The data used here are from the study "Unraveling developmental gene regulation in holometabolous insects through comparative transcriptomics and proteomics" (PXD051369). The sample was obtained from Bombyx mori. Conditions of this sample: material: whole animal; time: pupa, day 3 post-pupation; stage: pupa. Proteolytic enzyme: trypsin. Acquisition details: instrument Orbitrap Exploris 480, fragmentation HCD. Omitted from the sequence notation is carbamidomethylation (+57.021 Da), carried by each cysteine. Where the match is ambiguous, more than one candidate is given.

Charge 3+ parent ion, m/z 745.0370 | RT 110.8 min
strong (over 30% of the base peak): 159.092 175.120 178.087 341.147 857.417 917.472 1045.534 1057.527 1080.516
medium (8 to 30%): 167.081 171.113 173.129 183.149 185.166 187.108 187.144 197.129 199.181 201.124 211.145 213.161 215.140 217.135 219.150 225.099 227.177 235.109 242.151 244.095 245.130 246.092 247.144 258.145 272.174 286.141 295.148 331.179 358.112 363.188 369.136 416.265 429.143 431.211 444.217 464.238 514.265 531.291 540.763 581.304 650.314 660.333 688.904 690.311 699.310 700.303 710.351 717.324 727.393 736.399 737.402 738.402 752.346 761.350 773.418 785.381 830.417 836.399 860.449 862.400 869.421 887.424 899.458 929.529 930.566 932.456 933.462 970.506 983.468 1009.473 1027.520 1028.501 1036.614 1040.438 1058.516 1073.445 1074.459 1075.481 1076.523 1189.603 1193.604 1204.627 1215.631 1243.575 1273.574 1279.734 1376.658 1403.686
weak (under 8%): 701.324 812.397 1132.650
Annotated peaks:
175.12: y1
242.15: internal AIG
246.09: internal GMG
258.15: internal GSL
286.14: internal DAV
358.11: b3-NH3
416.27: y3
429.14: b4-NH3
514.27: y4-NH3
531.29: y4
660.33: y5
699.31: b7-H2O
700.30: b7-NH3
717.32: b7
773.42: y6
812.40: b8-H2O
830.42: b8
860.45: y7
869.42: b9-H2O
887.42: b9
899.46: y8-H2O
917.47: y8
1027.52: y9-H2O
1028.50: y9-NH3
1045.53: y9
1075.48: b11
1215.63: y11
1403.69: y13
Possible sequences: {"QMDAVTAIGMGLQGSLEDQLR": "very high"}
Precursor mass error: +0.6 ppm | Intensity explained: 33% | Bonds covered: 13 of 20 | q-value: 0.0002 | Precursor neutral mass: 2232.089 Da | Residues the ladder does not order: Q1-A7, Q19-L20